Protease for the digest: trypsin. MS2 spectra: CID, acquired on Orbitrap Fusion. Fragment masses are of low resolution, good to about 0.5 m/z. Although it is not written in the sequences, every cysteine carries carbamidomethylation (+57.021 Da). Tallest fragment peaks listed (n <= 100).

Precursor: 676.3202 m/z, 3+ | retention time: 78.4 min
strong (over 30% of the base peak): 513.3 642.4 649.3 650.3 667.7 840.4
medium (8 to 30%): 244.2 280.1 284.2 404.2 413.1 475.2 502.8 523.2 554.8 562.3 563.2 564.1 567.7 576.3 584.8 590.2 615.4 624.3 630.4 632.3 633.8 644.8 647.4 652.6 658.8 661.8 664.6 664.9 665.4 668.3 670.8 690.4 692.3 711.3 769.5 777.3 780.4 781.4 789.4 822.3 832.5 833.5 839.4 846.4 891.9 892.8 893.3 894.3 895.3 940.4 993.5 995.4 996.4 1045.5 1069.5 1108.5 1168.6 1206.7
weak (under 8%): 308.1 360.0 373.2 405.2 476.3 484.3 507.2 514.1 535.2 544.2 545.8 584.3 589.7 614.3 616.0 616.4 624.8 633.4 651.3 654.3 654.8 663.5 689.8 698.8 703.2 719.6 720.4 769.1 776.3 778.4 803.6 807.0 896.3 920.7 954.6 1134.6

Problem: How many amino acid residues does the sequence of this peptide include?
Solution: The peptide has 18 residues.

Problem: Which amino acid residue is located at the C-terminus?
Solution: It is lysine (K).

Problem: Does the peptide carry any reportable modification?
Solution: No, nothing to report.

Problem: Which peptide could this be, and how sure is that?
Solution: FKDQIAESLTNMSSACPK 0.99

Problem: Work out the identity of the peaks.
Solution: 649.3 -> y(6) | 650.3 -> y(6) isotope | 562.3 -> y(5) | 940.4 -> y(17)²⁺ | 832.5 -> b(7) | 894.3 -> y(8) | 632.3 -> b(5) | 404.2 -> y(3) | 1108.5 -> y(10) | 554.8 -> y(10)²⁺ | 780.4 -> y(7) | 475.2 -> y(4) | 244.2 -> y(2) | 781.4 -> y(7) isotope | 777.3 -> b(14)²⁺ | 624.3 -> b(11)²⁺ | 563.2 -> y(5) isotope | 995.4 -> y(9) | 833.5 -> b(7) isotope | 895.3 -> y(8) isotope | 633.4 -> b(5) isotope | 373.2 -> b(3)-H2O | 405.2 -> y(3) isotope | 544.2 -> y(5)-H2O | 614.3 -> b(5)-H2O | 703.2 -> b(6) | 545.8 -> y(10)-H2O²⁺